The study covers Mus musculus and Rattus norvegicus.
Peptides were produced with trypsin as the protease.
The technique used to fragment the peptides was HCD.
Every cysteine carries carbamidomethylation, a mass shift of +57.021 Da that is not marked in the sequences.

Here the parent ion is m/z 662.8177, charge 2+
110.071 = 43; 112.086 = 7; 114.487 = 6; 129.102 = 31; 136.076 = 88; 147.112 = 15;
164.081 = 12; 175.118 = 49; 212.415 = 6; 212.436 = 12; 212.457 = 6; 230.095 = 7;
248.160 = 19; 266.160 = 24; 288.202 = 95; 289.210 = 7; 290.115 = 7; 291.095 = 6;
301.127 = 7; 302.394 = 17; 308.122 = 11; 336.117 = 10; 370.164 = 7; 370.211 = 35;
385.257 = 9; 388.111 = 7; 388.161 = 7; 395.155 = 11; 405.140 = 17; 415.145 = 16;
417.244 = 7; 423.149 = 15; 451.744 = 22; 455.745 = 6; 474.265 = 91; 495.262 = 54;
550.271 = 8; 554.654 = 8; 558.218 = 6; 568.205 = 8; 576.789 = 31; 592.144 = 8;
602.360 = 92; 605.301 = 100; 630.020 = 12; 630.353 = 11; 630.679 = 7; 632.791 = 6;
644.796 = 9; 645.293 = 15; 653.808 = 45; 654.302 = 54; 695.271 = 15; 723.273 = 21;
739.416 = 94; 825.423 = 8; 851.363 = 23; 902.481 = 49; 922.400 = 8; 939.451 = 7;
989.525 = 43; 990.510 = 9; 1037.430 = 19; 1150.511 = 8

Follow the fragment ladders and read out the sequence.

For precursor m/z 662.8177 and charge 2+: neutral mass 1323.621 Da.

From the C-terminus, the y series, with water plus one proton (19.018) as its origin:
y1 175.118: +156.100 = R
y2 288.202: +113.084 = L/I
y3 417.244: +129.042 = E
y4 474.265: +57.021 = G
y5 602.360: +128.095 = K
y6 739.416: +137.056 = H
y7 902.481: +163.065 = Y
Remainder from the last y ion to MH+: 422.15 = an unassigned stretch

b fragments, read from the N-terminus, starting with one proton (1.007):
b 336.117: +335.110 = an unassigned stretch
b 423.149: +87.032 = S
b 723.273: +300.124 = a gap, perhaps H + Y, or N + W
b 851.363: +128.090 = K
b 1037.430: +186.067 = a gap, perhaps W, or A + D, or E + G
b 1150.511: +113.081 = L/I
Between the last b ion and the whole peptide (MH+ - H2O): 156.11 = R

Partial sequence: [335.110]SYHKGELR. Mass does not tell L from I, so L stands for either.

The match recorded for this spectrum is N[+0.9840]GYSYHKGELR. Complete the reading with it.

The gap of 335.110 is N[+0.9840]GY, calculated 335.112.
Calculated mass 1323.621 Da; observed 1323.621 Da.

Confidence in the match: very strong
Explained peaks:
110.071: immonium H
112.086: immonium R-NH3
136.076: immonium Y
175.118: y1+
266.160: internal-HK
288.202: y2+
289.210: y2+ iso1
301.127: internal-YH
308.122: a3+
336.117: b3+
370.211: y6++
388.161: internal-SYH
395.155: a4+
405.140: b4-H2O+
417.244: y3+
423.149: b4+
451.744: y7++
474.265: y4+
495.262: y8++
568.205: b5-H2O+
576.789: y9++
602.360: y5+
605.301: y10++
653.808: p-H2O++
654.302: p-NH3++
695.271: a6+
723.273: b6+
739.416: y6+
851.363: b7+
902.481: y7+
1037.430: b9+
1150.511: b10+